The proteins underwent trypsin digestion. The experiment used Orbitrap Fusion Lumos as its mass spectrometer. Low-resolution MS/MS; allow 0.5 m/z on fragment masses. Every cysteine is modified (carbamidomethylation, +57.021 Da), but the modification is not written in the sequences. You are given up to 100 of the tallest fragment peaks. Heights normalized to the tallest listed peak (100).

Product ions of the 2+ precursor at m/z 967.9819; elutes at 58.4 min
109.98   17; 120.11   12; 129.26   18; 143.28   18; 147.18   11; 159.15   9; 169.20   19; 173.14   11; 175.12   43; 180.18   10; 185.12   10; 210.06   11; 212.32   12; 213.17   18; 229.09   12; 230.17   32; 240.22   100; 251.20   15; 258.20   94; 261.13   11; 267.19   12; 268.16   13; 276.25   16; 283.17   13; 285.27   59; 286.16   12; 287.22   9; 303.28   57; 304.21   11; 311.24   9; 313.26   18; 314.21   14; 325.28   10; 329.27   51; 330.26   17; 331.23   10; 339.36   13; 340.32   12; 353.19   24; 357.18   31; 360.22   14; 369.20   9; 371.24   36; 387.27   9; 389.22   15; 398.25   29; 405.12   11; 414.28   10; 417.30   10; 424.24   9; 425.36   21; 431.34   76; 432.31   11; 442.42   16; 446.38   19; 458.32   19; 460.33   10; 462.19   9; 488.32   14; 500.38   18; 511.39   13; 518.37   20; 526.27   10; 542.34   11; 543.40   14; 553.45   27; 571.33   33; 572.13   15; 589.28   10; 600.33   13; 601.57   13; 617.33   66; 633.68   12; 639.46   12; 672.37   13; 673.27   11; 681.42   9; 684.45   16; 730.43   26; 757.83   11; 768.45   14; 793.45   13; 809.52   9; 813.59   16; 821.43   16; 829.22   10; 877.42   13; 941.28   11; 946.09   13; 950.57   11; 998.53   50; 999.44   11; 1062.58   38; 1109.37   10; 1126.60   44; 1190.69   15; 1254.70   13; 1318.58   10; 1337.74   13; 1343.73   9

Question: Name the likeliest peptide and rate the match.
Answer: VSAVLM(ox)QQGQM(ox)IWQQR, almost certain, 99%

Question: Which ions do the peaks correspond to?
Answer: 240.22 b3-H2O, 258.20 b3, 431.34 y3, 617.33 y4 or b6, 285.27 y2-H2O, 303.28 y2, 329.27 a4, 175.12 y1, 1062.58 y8, 230.17 a3, 357.18 b4, 730.43 y5, 169.20 b2-H2O, 442.42 a5, 1190.69 y9, 877.42 y6, 600.33 y4-NH3 or b6-NH3, 432.31 y3 iso1, 1318.58 y10 or b12, 589.28 a6

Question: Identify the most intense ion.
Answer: The ion observed at m/z 240.22 is b3-H2O. It represents the first 3 residues (VSA), charge 1+ after loss of water.

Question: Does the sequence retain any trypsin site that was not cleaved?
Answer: Count: 0.